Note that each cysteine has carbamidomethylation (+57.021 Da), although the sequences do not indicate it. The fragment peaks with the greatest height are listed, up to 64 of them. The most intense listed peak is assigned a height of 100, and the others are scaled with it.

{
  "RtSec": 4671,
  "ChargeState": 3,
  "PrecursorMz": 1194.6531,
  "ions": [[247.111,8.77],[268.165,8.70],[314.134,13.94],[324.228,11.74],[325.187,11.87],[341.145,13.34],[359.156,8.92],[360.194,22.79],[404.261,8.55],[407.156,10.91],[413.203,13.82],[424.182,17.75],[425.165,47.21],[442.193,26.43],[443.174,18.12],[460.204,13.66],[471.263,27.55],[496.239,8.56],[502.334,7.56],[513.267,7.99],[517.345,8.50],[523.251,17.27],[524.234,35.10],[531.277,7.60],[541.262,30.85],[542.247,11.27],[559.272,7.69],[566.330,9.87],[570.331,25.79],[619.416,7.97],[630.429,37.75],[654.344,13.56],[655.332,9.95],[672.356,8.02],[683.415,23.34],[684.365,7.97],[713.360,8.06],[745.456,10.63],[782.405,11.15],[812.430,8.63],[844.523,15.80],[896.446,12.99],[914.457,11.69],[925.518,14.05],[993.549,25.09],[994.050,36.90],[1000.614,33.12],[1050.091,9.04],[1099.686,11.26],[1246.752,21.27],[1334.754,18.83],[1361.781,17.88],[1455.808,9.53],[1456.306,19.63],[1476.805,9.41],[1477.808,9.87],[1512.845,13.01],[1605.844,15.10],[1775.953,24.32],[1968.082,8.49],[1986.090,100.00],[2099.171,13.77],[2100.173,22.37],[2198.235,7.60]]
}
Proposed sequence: QTETVLGANPLIM[+15.9949]VLPIGIEDDFVGVVDLLTRK - 0.99
Molecular formula: C161H269N39O50S
Calculated mass: 3580.9426 Da
Intensity explained: 77%
Backbone bonds with an ion: 20 of 32
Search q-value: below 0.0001
Organism: Aliivibrio salmonicida
Observed mass: 3580.937 Da
Ion assignments: 247.111 int M[+15.9949]V, 268.165 int PIG, 324.228 int PLI, 325.187 int NPL, 341.145 b_3-H2O, 359.156 b_3, 360.194 int IM[+15.9949]V, 404.261 y_3, 442.193 b_4-H2O, 443.174 b_4-NH3, 460.204 b_4, 471.263 int PLIM[+15.9949], 517.345 y_4, 531.277 a_5, 541.262 b_5-H2O, 542.247 b_5-NH3, 559.272 b_5, 570.331 int PLIM[+15.9949]V, 630.429 y_5, 654.344 b_6-H2O, 655.332 b_6-NH3, 672.356 b_6, 683.415 int PLIM[+15.9949]VL, 745.456 y_6, 782.405 b_8-H2O, 844.523 y_7, 896.446 b_9-H2O, 914.457 b_9, 993.549 y_18(2+), 994.050 y_18(2+) isotope, 1000.614 y_9, 1050.091 y_19(2+), 1099.686 y_10, 1246.752 y_11, 1334.754 y_24(2+), 1361.781 y_12, 1455.808 y_27(2+), 1456.306 y_27(2+) isotope, 1476.805 y_13, 1477.808 y_13 isotope, 1605.844 y_14, 1775.953 y_16, 1968.082 y_18-H2O, 1986.090 y_18, 2099.171 y_19, 2100.173 y_19 isotope, 2198.235 y_20

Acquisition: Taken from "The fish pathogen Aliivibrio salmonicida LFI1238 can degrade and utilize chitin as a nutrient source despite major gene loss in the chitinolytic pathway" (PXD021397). Sample species: Aliivibrio salmonicida LFI1238. Sample details: strain: LFI1238; medium: minimal medium with 1% beta-chitin as sole carbon source; time: mid-exponential phase. The protein sample was treated with trypsin for digestion. Acquired on Q Exactive with HCD.